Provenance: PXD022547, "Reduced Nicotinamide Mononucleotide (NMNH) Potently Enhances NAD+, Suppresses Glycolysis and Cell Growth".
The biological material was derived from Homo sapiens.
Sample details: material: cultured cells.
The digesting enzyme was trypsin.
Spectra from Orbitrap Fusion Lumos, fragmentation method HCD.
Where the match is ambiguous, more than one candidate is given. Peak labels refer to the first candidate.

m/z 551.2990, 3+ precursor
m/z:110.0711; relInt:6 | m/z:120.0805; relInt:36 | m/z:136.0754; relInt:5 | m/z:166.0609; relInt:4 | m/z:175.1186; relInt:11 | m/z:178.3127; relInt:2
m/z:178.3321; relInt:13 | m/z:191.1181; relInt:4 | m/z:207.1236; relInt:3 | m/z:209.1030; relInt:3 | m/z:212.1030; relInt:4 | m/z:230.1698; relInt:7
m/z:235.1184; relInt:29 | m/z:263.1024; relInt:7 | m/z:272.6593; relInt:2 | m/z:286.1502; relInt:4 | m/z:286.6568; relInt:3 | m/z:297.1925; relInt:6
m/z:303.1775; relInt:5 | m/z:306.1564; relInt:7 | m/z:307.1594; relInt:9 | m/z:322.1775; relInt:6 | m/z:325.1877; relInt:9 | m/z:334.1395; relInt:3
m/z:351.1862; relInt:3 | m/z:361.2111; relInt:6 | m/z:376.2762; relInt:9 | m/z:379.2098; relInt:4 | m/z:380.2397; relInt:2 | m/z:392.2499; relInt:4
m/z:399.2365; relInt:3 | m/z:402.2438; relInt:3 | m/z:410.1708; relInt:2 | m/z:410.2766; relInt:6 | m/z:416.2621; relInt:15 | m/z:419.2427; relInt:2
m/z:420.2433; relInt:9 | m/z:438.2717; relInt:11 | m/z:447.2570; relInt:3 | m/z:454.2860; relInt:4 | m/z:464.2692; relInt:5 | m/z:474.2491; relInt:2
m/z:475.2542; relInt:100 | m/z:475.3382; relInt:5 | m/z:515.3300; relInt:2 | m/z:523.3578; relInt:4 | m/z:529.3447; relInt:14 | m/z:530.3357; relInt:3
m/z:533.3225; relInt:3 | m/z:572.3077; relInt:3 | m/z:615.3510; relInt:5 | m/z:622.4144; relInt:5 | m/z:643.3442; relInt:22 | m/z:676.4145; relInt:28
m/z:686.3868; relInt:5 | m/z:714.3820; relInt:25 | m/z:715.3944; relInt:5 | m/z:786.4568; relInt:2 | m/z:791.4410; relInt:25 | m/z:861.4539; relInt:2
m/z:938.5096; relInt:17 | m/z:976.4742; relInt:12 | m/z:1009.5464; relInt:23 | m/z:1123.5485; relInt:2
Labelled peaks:
475.2542 → b2
120.0805 → F immonium
676.4145 → y5
714.3820 → b5
791.4410 → y6
1009.5464 → y8
643.3442 → b4
938.5096 → y7
416.2621 → y3
529.3447 → y4
976.4742 → b7
175.1186 → y1
263.1024 → internal FD
230.1698 → tag ion
361.2111 → b1
615.3510 → a4
303.1775 → y2
686.3868 → a5
286.1502 → y2-NH3
212.1030 → internal NP
334.1395 → internal AFD
399.2365 → y3-NH3
447.2570 → a2
572.3077 → b3
410.1708 → internal FDF
1123.5485 → b8
861.4539 → b6
Peptide: [+229.1629]-MNPAAFDFLLQR 99%
Molecular formula: C73[13C]4H119N18[15N]O19S; Precursor error: -0.2 ppm; Share of listed intensity explained: 66%; Bonds covered: 11 of 11; Taxon: Homo sapiens; Measured neutral mass: 1650.875 Da; Residues the ladder does not order: none